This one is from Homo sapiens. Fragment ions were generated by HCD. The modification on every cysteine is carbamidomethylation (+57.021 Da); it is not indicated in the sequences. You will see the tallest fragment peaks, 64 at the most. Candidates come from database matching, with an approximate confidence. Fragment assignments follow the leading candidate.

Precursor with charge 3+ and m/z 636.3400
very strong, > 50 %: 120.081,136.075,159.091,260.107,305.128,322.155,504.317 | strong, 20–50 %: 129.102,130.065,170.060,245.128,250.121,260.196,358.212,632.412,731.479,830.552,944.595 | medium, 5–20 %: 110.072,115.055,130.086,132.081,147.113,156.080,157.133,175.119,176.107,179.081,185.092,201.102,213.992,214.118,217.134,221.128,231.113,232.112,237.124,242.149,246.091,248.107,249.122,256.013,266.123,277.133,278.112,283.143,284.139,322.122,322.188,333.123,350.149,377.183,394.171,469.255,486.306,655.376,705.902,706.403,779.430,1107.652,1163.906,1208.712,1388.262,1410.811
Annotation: 120.081 -> imm F, 129.102 -> y1-H2O, 130.086 -> y1-NH3, 136.075 -> imm Y, 147.113 -> y1, 159.091 -> imm W, 214.118 -> internal-NV, 217.134 -> internal-PF-CO, 221.128 -> internal-FT-CO, 231.113 -> internal-FT-H2O, 245.128 -> internal-PF, 249.122 -> internal-FT, 260.196 -> y2, 278.112 -> internal-YN, 322.155 -> a2, 350.149 -> b2, 358.212 -> internal-PFL, 377.183 -> internal-YNV, 486.306 -> y4-H2O, 504.317 -> y4, 632.412 -> y5, 655.376 -> y11^2+, 705.902 -> y12^2+, 706.403 -> y12^2+ iso1, 731.479 -> y6, 779.430 -> y13^2+, 830.552 -> y7, 944.595 -> y8, 1107.652 -> y9, 1208.712 -> y10, 1410.811 -> y12
Proposed peptide: WYFTTTYNVVKPFLK
Match probability: 99%
Modifications: none; Chemical formula: C96H135N19O22; Calculated monoisotopic mass: 1906.0029 Da; Matched intensity: 63%; Backbone bonds with an ion: 12 of 14; Protein: Retinaldehyde-binding protein 1 (RLBP1, P12271); Position in protein: 245-259; Taxon: Homo sapiens; Observed mass: 1905.998 Da